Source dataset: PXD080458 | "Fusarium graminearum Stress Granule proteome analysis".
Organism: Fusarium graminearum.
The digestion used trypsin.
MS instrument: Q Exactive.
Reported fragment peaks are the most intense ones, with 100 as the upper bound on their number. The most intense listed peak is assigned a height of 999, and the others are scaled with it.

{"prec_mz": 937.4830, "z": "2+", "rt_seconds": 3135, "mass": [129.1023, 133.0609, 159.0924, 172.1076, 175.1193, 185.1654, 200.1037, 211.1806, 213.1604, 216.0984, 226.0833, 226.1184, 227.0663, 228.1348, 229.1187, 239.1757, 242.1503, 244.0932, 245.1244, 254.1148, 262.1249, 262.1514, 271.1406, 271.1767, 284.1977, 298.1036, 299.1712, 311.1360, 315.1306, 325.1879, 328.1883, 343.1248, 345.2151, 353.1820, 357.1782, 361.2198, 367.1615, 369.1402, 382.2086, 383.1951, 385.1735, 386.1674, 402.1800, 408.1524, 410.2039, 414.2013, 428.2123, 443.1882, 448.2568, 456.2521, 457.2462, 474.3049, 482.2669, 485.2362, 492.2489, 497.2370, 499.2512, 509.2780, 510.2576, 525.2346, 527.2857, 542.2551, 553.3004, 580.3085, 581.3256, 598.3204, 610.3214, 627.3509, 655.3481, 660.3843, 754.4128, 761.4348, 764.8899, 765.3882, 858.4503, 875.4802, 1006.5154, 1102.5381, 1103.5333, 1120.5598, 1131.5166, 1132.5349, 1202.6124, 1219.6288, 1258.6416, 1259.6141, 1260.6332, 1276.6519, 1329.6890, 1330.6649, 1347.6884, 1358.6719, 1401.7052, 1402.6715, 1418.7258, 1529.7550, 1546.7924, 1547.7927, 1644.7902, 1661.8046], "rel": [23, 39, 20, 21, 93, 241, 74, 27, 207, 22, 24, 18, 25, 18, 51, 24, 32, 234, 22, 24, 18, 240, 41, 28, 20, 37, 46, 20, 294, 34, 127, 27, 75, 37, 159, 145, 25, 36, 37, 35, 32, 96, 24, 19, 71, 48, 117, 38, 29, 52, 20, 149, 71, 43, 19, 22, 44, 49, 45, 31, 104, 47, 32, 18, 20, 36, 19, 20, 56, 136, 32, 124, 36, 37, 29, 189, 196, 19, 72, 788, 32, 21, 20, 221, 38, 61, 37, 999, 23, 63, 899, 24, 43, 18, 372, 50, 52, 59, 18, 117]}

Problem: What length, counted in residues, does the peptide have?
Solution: Peptide length = 17 residues.

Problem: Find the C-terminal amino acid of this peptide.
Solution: R, that is, arginine.

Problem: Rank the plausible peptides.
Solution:
- VLDQAAGVNMNTWLVSR | 99%

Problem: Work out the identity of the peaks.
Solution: [(159.0924, "immonium W"), (172.1076, "internal-QA-CO"), (175.1193, "y1"), (185.1654, "a2"), (200.1037, "internal-QA"), (213.1604, "b2"), (216.0984, "internal-NT"), (228.1348, "internal-AGV"), (229.1187, "internal-LD"), (244.0932, "internal-DQ"), (245.1244, "y2-NH3"), (262.1514, "y2"), (271.1406, "internal-QAA"), (299.1712, "internal-AAGV"), (315.1306, "internal-DQA"), (328.1883, "b3"), (357.1782, "internal-LDQ"), (361.2198, "y3"), (386.1674, "internal-DQAA"), (402.1800, "internal-NTW"), (428.2123, "internal-LDQA"), (456.2521, "b4"), (474.3049, "y4"), (509.2780, "b5-H2O"), (510.2576, "b5-NH3"), (527.2857, "b5"), (580.3085, "b6-H2O"), (598.3204, "b6"), (610.3214, "y10++"), (627.3509, "a7"), (655.3481, "b7"), (660.3843, "y5"), (754.4128, "b8"), (761.4348, "y6"), (764.8899, "y14-H2O++"), (765.3882, "y14-NH3++"), (858.4503, "y7-NH3"), (875.4802, "y7"), (1006.5154, "y8"), (1102.5381, "y9-H2O"), (1103.5333, "y9-NH3"), (1120.5598, "y9"), (1202.6124, "y10-NH3"), (1219.6288, "y10"), (1258.6416, "y11-H2O"), (1259.6141, "y11-NH3"), (1276.6519, "y11"), (1329.6890, "y12-H2O"), (1330.6649, "y12-NH3"), (1347.6884, "y12"), (1401.7052, "y13-NH3"), (1418.7258, "y13"), (1529.7550, "y14-NH3"), (1546.7924, "y14"), (1547.7927, "y14 iso1"), (1644.7902, "y15-NH3"), (1661.8046, "y15")]

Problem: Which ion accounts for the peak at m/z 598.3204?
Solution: The ion observed at m/z 598.3204 is b6. It represents the first 6 residues (VLDQAA), charge 1+.